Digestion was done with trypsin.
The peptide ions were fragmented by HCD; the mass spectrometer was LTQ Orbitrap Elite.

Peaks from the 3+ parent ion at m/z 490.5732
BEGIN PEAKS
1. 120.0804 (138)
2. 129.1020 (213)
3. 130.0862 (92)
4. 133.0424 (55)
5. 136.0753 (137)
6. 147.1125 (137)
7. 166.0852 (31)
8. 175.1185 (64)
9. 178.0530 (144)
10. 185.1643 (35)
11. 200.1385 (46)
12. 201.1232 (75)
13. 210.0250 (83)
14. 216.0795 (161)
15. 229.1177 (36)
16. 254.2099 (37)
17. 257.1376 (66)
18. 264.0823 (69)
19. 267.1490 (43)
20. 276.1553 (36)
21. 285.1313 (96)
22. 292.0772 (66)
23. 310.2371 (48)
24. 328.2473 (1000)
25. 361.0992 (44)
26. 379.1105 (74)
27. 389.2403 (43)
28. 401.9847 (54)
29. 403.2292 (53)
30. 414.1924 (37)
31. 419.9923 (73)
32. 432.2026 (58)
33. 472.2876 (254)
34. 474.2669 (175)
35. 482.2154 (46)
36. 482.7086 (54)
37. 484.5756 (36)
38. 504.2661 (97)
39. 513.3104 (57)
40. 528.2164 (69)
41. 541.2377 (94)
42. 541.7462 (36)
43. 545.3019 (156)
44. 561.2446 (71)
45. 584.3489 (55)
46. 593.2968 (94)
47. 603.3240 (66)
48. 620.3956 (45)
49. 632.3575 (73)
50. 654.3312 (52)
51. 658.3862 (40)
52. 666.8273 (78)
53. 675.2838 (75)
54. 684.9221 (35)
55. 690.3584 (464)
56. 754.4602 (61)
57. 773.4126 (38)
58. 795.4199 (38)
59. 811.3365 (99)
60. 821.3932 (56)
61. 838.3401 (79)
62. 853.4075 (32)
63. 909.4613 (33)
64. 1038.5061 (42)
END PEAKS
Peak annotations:
| m/z | ion |
|---|---|
| 147.1125 | y1 |
| 276.1553 | y2 |
| 389.2403 | y3 |
| 504.2661 | y4 |
| 632.3575 | y5 |
| 795.4199 | y6 |
| 909.4613 | y7 |
| 1038.5061 | y8 |
| 593.2968 | y9²⁺ |
| 666.8273 | y10²⁺ |
| 285.1313 | b2 |
| 432.2026 | b3 |
| 561.2446 | b4 |
| 675.2838 | b5 |
| 838.3401 | b6 |
| 541.2377 | b8²⁺ |
| 129.1020 | y1-H2O |
| 130.0862 | y1-NH3 |
| 414.1924 | b3-H2O |
| 257.1376 | a2 |
| 484.5756 | precursor-H2O³⁺ |
| 120.0804 | imm F |
| 136.0753 | imm Y |
Best hit: HFFENYKDLEK
Reliability: 99%
Chemical formula: C69H96N16O20; Monoisotopic mass: 1468.6987 Da; Error: -0.6 ppm; Explained intensity: 31%; Measured neutral mass: 1468.698 Da; Stretches of unproven order: none